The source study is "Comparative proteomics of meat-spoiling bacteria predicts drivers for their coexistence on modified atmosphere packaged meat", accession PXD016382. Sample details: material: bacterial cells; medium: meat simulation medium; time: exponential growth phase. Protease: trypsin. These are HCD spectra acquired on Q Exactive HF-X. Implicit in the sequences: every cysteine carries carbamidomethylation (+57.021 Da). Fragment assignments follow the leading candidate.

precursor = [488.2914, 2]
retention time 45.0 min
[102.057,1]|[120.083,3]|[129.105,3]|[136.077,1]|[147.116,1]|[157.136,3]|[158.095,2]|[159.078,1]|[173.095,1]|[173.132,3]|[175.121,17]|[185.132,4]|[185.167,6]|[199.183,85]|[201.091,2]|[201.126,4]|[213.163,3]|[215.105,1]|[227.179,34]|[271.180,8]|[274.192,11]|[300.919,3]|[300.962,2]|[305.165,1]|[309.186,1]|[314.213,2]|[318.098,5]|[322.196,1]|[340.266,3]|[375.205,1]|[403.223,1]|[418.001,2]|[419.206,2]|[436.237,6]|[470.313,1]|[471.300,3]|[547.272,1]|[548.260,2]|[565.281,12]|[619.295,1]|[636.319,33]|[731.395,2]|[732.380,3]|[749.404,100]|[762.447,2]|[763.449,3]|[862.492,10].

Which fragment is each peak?
175.121 y1 +R; 436.237 y3 +NF; 565.281 y4 +E; 636.319 y5 +A; 749.404 y6 +L; 375.205 y6++; 862.492 y7 +I; 227.179 b2 +II; 340.266 b3 +L; 158.095 y1-NH3; 305.165 y2-NH3; 419.206 y3-NH3; 547.272 y4-H2O; 548.260 y4-NH3; 619.295 y5-NH3; 731.395 y6-H2O; 732.380 y6-NH3; 199.183 a2; 157.136 internal LA-CO; 173.095 internal AE-CO; 185.132 internal LA; 201.091 internal AE; 102.057 imm E; 120.083 imm F

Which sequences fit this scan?
IILAENFR
Match confidence: 0.99
Other contenders: none

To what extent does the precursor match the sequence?
Theoretical m/z 488.2847; mass error +13.7 ppm.

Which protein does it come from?
ATP-dependent helicase/nuclease subunit A (addA, A0AAW8RAB4, Carnobacterium divergens), residues 478 to 485; the same sequence is also encoded elsewhere (other genes: 1).

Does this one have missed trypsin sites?
Missed cleavages: none.